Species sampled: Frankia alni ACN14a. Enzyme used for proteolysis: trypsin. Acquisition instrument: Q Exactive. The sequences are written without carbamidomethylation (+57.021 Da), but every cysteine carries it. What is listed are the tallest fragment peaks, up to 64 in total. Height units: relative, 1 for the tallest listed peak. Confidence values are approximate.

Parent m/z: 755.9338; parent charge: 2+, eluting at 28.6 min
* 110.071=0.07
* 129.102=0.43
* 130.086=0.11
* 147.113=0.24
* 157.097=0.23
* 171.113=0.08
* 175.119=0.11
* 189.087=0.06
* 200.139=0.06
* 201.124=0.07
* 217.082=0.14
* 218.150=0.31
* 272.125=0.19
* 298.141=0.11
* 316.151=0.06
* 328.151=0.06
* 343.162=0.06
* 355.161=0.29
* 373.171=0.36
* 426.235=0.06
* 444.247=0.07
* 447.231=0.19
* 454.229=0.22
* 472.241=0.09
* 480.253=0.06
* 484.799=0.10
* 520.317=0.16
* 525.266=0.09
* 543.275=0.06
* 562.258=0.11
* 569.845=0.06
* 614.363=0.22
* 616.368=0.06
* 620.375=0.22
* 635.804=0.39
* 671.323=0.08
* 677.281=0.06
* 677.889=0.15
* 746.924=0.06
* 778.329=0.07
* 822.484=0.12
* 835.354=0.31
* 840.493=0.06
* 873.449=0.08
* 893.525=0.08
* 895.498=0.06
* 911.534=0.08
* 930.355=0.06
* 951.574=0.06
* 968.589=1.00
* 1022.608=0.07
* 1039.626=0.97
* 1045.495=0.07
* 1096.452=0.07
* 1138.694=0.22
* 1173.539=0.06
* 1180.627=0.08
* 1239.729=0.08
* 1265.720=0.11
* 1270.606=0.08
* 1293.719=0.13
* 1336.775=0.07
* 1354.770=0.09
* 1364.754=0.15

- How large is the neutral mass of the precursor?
  1509.853 Da, from (m/z − 1.00728) × 2.

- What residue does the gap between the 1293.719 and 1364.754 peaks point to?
  gap=71.035; residue=alanine (A); residue mass=71.037

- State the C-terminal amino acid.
  K (lysine).

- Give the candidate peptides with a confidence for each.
  GVDTVAPVRPSTIAK
Estimated probability: 0.99

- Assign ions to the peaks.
  * 147.11 = y(1)
* 218.15 = y(2)
* 616.37 = y(6)
* 968.59 = y(9)
* 484.80 = y(9)^2
* 1039.63 = y(10)
* 520.32 = y(10)^2
* 1138.69 = y(11)
* 569.85 = y(11)^2
* 620.38 = y(12)^2
* 1354.77 = y(13)
* 677.89 = y(13)^2
* 157.10 = b(2)
* 272.13 = b(3)
* 373.17 = b(4)
* 472.24 = b(5)
* 543.28 = b(6)
* 895.50 = b(9)
* 1180.63 = b(12)
* 1293.72 = b(13)
* 1364.75 = b(14)
* 130.09 = y(1)-NH3
* 200.14 = y(2)-H2O
* 201.12 = y(2)-NH3
* 1022.61 = y(10)-NH3
* 355.16 = b(4)-H2O
* 454.23 = b(5)-H2O
* 525.27 = b(6)-H2O
* 129.10 = a(2)
* 444.25 = a(5)
* 1265.72 = a(13)
* 746.92 = precursor-H2O^2
* 171.11 = int(VA)
* 189.09 = int(ST)
* 217.08 = int(DT)
* 298.14 = int(VDT-H2O)
* 316.15 = int(VDT)

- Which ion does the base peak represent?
  m/z 968.589: y(9), the last 9 residues (PVRPSTIAK), charge 1+.

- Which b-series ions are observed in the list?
  b2, b3, b4, b5, b6, b9, b12, b13 and b14.

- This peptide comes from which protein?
  Threonine synthase (thrC-like, Q0RB65), residues 303 to 317.